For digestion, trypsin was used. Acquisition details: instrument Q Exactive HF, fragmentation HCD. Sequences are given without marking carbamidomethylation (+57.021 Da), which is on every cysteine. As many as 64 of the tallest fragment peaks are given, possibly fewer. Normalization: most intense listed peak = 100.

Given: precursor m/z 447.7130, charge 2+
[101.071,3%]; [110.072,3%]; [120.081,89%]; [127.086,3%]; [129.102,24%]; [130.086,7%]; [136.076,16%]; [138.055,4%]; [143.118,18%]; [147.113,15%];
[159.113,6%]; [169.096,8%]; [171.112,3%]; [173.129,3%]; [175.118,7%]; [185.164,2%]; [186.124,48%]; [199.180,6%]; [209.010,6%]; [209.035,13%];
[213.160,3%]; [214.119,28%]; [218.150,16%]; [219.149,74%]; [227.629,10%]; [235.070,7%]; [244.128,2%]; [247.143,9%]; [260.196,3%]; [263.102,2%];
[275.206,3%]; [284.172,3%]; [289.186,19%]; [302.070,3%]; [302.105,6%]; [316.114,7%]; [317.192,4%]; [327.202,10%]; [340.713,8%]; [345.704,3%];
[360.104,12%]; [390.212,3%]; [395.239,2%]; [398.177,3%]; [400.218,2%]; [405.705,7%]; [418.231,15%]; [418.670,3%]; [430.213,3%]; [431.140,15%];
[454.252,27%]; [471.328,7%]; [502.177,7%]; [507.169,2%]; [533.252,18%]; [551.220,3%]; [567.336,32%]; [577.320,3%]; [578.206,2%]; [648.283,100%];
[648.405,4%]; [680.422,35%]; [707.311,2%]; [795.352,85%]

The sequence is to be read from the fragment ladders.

The 2+ precursor ion, m/z 447.7130, has neutral mass 893.411 Da.

Beginning at water plus a proton (19.018), read the y ions from the C-terminus:
y1 147.113: +128.095 = K
y2 218.150: +71.037 = A
y3 289.186: +71.036 = A
y4 418.231: +129.045 = E
y5 533.252: +115.021 = D
y6 648.283: +115.031 = D
y7 795.352: +147.069 = F
Last y ion to MH+: 99.07 = V

matched_peptide = VFDDEAAK; calculated_mass = 893.413 Da.

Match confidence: 0.99
Peak assignments:
* 120.081 = imm F
* 129.102 = y1-H2O
* 130.086 = y1-NH3
* 147.113 = y1
* 218.150 = y2
* 219.149 = a2
* 247.143 = b2
* 263.102 = internal FD
* 289.186 = y3
* 316.114 = internal DEA
* 360.104 = internal DDE
* 398.177 = y7(2+)
* 400.218 = y4-H2O
* 418.231 = y4
* 431.140 = internal DDEA
* 507.169 = internal FDDE
* 533.252 = y5
* 648.283 = y6
* 795.352 = y7